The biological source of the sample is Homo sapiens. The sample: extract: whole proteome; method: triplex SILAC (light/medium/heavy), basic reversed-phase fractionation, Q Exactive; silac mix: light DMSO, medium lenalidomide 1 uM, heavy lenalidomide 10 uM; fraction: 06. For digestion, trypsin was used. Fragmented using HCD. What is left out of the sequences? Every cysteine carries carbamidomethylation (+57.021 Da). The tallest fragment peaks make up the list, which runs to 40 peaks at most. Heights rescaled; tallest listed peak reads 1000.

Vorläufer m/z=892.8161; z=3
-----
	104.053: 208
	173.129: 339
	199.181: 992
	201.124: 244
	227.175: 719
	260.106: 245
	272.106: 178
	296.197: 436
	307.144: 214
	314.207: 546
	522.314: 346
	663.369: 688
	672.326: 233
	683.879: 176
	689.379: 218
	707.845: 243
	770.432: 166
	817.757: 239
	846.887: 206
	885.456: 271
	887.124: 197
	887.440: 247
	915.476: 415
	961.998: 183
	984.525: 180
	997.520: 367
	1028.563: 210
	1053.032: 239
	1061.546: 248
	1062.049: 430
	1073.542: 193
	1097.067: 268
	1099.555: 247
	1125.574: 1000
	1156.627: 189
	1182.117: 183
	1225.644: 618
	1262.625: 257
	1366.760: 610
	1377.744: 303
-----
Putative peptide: LLSLGAQANFFHPEKGNTPLHVASK
Certainty: highly likely, 90%
Modifications: none; Precursor error: +3.0 ppm; Source protein: ARF GTPase-activating protein GIT2 (GIT2, Q14161); Location: 152-176; Residues the ladder does not order: N9-H12, P13-K25
Ions assigned:
-----
	104.053: 208 "unassigned"
	173.129: 339 "int(LS-CO)"
	199.181: 992 "a2"
	201.124: 244 "int(LS)"
	227.175: 719 "b2"
	260.106: 245 "unassigned"
	272.106: 178 "unassigned"
	296.197: 436 "b3-H2O"
	307.144: 214 "unassigned"
	314.207: 546 "b3"
	522.314: 346 "unassigned"
	663.369: 688 "unassigned"
	672.326: 233 "unassigned"
	683.879: 176 "unassigned"
	689.379: 218 "y13 2+"
	707.845: 243 "unassigned"
	770.432: 166 "unassigned"
	817.757: 239 "unassigned"
	846.887: 206 "unassigned"
	885.456: 271 "unassigned"
	887.124: 197 "unassigned"
	887.440: 247 "unassigned"
	915.476: 415 "unassigned"
	961.998: 183 "y17 2+"
	984.525: 180 "unassigned"
	997.520: 367 "y18 2+"
	1028.563: 210 "unassigned"
	1053.032: 239 "y19-NH3 2+"
	1061.546: 248 "y19 2+"
	1062.049: 430 "y19 2+ iso1"
	1073.542: 193 "unassigned"
	1097.067: 268 "y20 2+"
	1099.555: 247 "unassigned"
	1125.574: 1000 "y21 2+"
	1156.627: 189 "unassigned"
	1182.117: 183 "y22 2+"
	1225.644: 618 "y23 2+"
	1262.625: 257 "unassigned"
	1366.760: 610 "unassigned"
	1377.744: 303 "y13"
-----